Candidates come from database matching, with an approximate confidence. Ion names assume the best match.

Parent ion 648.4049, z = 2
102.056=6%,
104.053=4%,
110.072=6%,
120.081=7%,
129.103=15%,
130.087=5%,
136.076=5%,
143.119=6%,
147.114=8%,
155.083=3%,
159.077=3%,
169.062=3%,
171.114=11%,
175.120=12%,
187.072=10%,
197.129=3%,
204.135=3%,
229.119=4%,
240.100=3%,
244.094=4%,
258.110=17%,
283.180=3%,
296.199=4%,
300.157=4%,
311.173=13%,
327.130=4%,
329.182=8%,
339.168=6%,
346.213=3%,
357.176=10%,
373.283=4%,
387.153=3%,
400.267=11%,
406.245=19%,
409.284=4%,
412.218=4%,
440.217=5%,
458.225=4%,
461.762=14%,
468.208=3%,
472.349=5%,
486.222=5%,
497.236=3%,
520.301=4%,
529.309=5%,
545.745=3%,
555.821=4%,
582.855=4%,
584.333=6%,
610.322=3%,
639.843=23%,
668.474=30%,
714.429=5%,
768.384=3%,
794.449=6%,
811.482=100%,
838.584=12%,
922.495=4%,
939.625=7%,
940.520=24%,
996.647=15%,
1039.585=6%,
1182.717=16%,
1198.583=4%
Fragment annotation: y6 668.474; y12 1182.717; y10 996.647; y1-H2O 129.103; y8 838.584; b2 171.114; b4 357.176; y1 147.114; a4 329.182; y9 939.625; a2 143.119; Imm-E 102.056; b4-H2O 339.168; y1-NH3 130.087; b5-H2O 440.217; y4 472.349; y3 373.283; b3 300.157; int GEG 244.094; int LPVV 409.284; int PVV 296.199; y12-H2O++ 582.855; b5 458.225; b7-H2O 610.322; b6-H2O 497.236
Top hit: IGEGTGLPVVLLK
How sure: firm
Molecular formula: C60H106N14O17; Monoisotopic mass: 1294.7860 Da; Mass error: +7.1 ppm; Bond coverage: 9 of 12; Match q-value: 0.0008; Source protein: Uncharacterized protein (SAMN02745219_02499, A0A1M6J456); Residues: 64-76; Observed mass: 1294.795 Da; Specificity: one end was not made by the enzyme; Order taken from the database: G6-L7, P8-V9

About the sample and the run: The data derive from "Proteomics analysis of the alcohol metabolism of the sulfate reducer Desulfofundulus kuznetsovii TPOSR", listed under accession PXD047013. Source organism: Desulfofundulus sp. TPOSR. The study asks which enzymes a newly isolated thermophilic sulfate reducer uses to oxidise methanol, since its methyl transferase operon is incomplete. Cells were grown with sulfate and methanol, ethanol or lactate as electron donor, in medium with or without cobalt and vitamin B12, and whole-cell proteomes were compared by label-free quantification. Sample details: strain: TPOSR (DSM 110707); genome: GCF_011393055.1; material: cells; treatment: lactate (20 mM) as electron donor; time: mid-exponential phase. Digest: trypsin. These are HCD spectra acquired on Orbitrap Exploris 480.